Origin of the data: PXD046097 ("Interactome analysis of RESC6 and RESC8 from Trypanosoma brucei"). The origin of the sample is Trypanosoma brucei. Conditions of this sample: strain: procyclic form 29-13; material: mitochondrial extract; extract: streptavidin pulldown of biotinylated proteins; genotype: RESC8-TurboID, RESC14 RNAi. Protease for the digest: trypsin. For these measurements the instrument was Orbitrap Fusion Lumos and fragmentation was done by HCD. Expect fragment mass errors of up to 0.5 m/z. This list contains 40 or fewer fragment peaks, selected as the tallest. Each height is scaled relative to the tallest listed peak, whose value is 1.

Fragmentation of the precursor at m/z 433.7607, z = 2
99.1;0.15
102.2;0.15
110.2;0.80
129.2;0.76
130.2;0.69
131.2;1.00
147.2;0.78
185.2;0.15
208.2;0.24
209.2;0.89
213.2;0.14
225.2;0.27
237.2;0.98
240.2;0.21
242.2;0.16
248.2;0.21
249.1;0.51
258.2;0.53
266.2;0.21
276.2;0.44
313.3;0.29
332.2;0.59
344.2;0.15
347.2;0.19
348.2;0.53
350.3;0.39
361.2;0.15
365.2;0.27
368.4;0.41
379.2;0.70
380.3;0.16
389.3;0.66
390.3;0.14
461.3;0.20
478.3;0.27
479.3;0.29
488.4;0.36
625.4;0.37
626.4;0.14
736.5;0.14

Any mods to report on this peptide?
The answer is no.

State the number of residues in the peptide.
Number of residues: 7.

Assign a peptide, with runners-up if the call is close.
{"LQHVIEK": "99%"}

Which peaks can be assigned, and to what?
147.2 is y1 +K | 276.2 is y2 +E | 389.3 is y3 +I | 488.4 is y4 +V | 625.4 is y5 +H | 313.3 is y5^2 | 242.2 is b2 +LQ | 379.2 is b3 +H | 478.3 is b4 +V | 736.5 is y6-NH3 | 225.2 is b2-NH3 | 361.2 is b3-H2O | 461.3 is b4-NH3 | 110.2 is Imm-H | 380.3 is b3 13C | 390.3 is y3 13C | 626.4 is y5 13C

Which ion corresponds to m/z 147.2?
The ion y1 accounts for m/z 147.2: the last residue (K), charge 1+.

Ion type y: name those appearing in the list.
y1, y2, y3, y4 and y5.

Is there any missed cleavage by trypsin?
Zero.